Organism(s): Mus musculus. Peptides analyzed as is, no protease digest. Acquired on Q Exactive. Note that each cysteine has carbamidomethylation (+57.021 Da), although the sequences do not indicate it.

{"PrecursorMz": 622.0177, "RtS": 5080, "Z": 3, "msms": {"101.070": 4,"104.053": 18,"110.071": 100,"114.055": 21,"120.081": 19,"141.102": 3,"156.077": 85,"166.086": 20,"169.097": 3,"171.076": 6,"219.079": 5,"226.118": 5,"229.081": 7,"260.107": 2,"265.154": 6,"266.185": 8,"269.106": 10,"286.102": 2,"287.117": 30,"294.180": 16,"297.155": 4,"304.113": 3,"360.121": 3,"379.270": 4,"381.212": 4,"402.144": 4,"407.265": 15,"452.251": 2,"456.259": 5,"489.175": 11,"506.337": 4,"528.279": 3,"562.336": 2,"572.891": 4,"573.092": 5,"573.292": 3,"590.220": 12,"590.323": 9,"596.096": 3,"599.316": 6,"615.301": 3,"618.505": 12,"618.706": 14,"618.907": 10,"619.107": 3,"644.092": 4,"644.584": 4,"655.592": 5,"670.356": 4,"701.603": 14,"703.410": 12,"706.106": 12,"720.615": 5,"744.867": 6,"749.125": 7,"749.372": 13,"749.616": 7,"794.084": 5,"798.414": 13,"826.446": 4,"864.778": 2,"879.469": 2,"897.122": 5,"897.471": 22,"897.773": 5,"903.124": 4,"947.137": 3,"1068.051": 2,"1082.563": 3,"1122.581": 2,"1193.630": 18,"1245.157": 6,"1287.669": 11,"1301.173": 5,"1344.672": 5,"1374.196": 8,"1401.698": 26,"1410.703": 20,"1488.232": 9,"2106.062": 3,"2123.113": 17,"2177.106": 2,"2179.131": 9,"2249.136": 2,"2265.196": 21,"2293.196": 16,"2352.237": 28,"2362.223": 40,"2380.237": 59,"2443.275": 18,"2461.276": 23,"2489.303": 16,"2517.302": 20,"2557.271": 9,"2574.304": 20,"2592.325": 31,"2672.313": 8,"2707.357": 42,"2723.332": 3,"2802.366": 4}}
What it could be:
  APPSVFAQVPQAPPVLVF: good, 90%
Theoretical neutral mass: 1863.0295 Da | Mass error: +1.0 ppm | Share of listed intensity explained: 8% | Protein match: Aspartate aminotransferase, cytoplasmic (Got1, P05201) | Residues: 2-19 | Protein's organism: Mus musculus | Residues the ladder does not order: A1-P2, P3-V5, V9-A12, P13-L16
Matched peaks: {"immonium Q": 101.070, "immonium F": 120.081, "a2": 141.102, "y1": 166.086, "b2": 169.097, "y2": 265.154, "b5": 452.251, "b6": 599.316, "b7": 670.356, "b8": 798.414, "b9-H2O": 879.469, "b12": 1193.630}